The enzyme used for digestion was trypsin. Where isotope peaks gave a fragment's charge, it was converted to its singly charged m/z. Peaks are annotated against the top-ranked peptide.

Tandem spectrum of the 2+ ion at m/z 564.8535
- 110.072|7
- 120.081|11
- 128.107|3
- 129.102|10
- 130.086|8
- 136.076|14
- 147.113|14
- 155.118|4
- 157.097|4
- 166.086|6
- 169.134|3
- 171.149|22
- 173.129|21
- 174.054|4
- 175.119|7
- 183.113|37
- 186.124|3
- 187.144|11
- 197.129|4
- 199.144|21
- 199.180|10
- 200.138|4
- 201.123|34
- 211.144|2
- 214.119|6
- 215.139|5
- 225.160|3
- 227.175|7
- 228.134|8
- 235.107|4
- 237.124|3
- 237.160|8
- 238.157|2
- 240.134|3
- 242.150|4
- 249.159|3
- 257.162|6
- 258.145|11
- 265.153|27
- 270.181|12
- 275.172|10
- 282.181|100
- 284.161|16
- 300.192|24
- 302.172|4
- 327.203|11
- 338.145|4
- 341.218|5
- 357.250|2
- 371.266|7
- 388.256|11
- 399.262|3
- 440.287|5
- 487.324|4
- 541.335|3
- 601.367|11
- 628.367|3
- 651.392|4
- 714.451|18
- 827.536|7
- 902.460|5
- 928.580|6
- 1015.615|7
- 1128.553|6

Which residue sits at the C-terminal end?
K, that is, lysine.

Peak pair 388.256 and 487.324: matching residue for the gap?
A difference of 99.068 is observed; it matches valine (V), residue mass 99.068.

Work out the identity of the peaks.
147.113 y1+ +K, 275.172 y2+ +Q, 388.256 y3+ +I, 487.324 y4+ +V, 601.367 y5+ +N, 714.451 y6+ +L, 827.536 y7+ +L, 928.580 y8+ +T, 1015.615 y9+ +S, 201.123 b2+ +IS, 302.172 b3+ +T, 129.102 y1-H2O+, 130.086 y1-NH3+, 257.162 y2-H2O+, 258.145 y2-NH3+, 183.113 b2-H2O+, 284.161 b3-H2O+, 173.129 a2+, 327.203 LNV internal, 341.218 LLN internal, 440.287 LLNV internal

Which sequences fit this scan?
ISTLLNVIQK
Confidence: secure